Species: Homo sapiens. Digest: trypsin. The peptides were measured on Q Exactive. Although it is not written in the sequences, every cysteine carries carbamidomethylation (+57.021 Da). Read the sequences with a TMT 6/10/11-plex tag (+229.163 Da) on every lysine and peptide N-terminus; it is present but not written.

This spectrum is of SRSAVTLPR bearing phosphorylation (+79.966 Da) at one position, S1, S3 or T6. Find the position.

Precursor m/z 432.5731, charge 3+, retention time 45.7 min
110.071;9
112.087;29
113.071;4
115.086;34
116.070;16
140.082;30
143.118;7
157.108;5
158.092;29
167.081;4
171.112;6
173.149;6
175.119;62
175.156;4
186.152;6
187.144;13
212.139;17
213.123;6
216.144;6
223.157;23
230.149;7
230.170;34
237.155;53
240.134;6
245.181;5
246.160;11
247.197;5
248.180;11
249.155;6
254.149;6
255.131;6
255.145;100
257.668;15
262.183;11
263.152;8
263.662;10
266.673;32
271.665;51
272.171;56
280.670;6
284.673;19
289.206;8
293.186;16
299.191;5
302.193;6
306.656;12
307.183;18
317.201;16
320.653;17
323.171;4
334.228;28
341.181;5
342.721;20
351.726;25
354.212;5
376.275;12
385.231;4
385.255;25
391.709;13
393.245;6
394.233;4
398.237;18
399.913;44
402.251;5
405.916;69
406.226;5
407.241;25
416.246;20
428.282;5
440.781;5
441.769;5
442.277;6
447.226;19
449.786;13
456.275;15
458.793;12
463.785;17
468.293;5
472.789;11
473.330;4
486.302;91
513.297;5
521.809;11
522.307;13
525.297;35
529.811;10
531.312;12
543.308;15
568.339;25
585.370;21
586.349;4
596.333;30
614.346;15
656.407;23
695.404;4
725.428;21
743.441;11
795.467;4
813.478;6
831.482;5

With the modification on S3 there is a fit to b2²⁺ at 237.155 and b1 at 317.201; with it on S1 there is not. The ions y4 at 486.302, y5 at 585.370 and y6 at 656.407 fit S3 and not T6. So it is S3: SRS(ph)AVTLPR.

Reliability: confident
Assignments: 112.087 imm(R-NH3), 143.118 int AV-CO, 157.108 y1-H2O, 158.092 y1-NH3, 171.112 int AV, 175.119 y1, 230.170 cleaved tag, 237.155 b2²⁺, 255.145 y2-NH3, 271.665 b3-H3PO4²⁺, 272.171 y2, 284.673 y5-NH3²⁺, 289.206 a1, 293.186 y5²⁺, 307.183 b4-H3PO4²⁺, 317.201 b1, 320.653 b3²⁺, 385.255 y3, 399.913 precursor-H3PO4³⁺, 407.241 b6-H3PO4²⁺, 447.226 b6-H2O²⁺, 456.275 b2-NH3, 463.785 b7-H3PO4²⁺, 468.293 y4-H2O, 486.302 y4, 568.339 y5-NH3, 585.370 y5, 656.407 y6, 725.428 y7-H3PO4, 813.478 b6-H3PO4